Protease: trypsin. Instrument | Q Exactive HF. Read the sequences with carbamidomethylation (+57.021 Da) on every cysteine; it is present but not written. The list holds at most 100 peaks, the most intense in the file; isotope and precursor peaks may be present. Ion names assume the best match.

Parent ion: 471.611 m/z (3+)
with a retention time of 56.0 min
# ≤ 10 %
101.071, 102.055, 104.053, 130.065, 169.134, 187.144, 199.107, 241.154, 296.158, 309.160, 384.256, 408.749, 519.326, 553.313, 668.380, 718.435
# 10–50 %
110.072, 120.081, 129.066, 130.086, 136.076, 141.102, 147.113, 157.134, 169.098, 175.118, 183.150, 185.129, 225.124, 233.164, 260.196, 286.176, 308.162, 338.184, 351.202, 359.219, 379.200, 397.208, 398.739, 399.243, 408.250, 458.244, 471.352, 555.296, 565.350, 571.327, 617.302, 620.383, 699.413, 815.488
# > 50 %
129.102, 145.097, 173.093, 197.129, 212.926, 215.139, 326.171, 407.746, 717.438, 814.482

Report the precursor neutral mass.
Mass (neutral) 1411.811 Da, computed as (m/z − 1.00728) × 3.

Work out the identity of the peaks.
147.113: y1 +K, 260.196: y2 +I, 519.326: y4 +MK, 620.383: y5 +T, 717.438: y6 +P, 359.219: y6^2, 814.482: y7 +P, 407.746: y7^2, 129.102: y1-H2O, 130.086: y1-NH3, 699.413: y6-H2O, 398.739: y7-H2O^2, 225.124: b2-H2O, 326.171: b3-H2O, 397.208: b4-H2O, 102.055: a1, 215.139: a2, 141.102: AP-CO internal, 145.097: TA-CO internal, 157.134: AL-CO internal, 169.098: AP internal, 173.093: TA internal, 185.129: AL internal, 199.107: PT internal, 286.176: ITA internal, 296.158: PPT internal, 458.244: PTMK internal, 555.296: PPTMK internal, 571.327: PTMKI internal, 668.380: PPTMKI internal, 104.053: imm M, 399.243: y7-H2O^2 isotope, 408.250: y7^2 isotope, 408.749: y7^2 2nd isotope, 718.435: y6 isotope, 815.488: y7 isotope

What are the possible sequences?
EITALAPPTMKIK
Reliability: 99%
Runners-up: n/a

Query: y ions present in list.
y1, y2, y4, y5, y6 and y7.

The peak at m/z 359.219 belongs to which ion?
The peak at m/z 359.219 is y6^2: the last 6 residues (PTMKIK), charge 2+.